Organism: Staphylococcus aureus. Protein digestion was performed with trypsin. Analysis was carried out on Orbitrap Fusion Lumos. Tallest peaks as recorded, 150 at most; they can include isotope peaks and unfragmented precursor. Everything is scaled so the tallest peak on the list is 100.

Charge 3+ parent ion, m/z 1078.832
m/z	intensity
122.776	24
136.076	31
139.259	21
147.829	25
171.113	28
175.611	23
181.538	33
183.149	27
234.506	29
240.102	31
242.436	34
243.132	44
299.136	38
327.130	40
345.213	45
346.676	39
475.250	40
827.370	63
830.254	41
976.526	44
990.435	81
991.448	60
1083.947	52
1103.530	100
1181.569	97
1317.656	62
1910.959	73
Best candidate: no reliable match
Observed mass: 3233.474 Da